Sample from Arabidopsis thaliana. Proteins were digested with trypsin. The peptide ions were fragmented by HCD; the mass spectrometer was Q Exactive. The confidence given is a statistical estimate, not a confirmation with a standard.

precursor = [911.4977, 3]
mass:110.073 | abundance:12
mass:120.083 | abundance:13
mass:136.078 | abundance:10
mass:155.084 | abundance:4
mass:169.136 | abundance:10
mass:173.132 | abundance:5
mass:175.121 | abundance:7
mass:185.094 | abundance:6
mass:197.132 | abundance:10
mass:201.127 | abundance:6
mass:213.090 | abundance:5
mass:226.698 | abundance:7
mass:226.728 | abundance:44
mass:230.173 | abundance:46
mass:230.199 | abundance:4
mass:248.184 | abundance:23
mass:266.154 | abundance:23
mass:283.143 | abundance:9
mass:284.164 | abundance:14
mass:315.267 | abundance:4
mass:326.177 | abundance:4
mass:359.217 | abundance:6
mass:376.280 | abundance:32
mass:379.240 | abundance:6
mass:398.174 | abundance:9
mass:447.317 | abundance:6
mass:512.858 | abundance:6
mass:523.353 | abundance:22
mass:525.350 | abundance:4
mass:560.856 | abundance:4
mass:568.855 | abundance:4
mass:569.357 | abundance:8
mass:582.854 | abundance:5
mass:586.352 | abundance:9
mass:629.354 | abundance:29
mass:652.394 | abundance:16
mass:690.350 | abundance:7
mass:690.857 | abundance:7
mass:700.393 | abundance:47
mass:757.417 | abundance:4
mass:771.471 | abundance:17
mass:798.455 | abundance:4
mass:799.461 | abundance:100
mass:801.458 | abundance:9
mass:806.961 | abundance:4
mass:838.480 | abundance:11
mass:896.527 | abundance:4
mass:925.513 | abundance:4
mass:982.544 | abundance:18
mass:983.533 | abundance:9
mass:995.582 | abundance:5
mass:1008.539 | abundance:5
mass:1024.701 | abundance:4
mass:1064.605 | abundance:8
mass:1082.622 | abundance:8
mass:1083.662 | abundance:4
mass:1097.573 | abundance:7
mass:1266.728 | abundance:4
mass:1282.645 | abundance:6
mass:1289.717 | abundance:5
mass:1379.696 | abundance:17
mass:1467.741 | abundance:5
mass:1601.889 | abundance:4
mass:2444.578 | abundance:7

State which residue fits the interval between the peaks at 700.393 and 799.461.
Gap 99.068: valine (V), residue mass 99.068.

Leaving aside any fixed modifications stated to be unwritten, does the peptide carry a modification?
Yes, modified as follows: a TMT 6/10/11-plex tag on the N-terminus and a TMT 6/10/11-plex tag on K22.

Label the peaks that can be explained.
376.28 = y1 +K[TMT6plex]; 523.35 = y2 +F; 652.39 = y3 +E; 838.48 = y4 +W; 925.51 = y5 +S; 982.54 = y6 +G; 1097.57 = y7 +D; 1282.65 = y9 +GQ; 1379.70 = y10 +P; 690.35 = y10(2+); 629.35 = b4; 700.39 = b5 +A; 799.46 = b6 +V; 896.53 = b7 +P; 995.58 = b8 +V; 1082.62 = b9 +S; 1266.73 = b11 +IA; 1008.54 = y17-17(2+); 1064.61 = b9-18; 771.47 = a6; 155.08 = internal PG; 169.14 = internal VP-28; 173.13 = internal SI-28; 185.09 = internal SP; 197.13 = internal VP; 201.13 = internal SI; 266.15 = internal PVS-18; 283.14 = internal PGQ; 284.16 = internal PVS; 398.17 = internal PGQD; 120.08 = immonium F; 230.17 = whole tag; 690.86 = y10(2+) isotope; 983.53 = y6 isotope

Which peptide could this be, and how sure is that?
[TMT6plex]-GLNDAVPVSIASPGQDGSWEFK[TMT6plex], probability 99%

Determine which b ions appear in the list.
b4, b5, b6, b7, b8, b9 and b11.

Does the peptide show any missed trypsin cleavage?
It has none.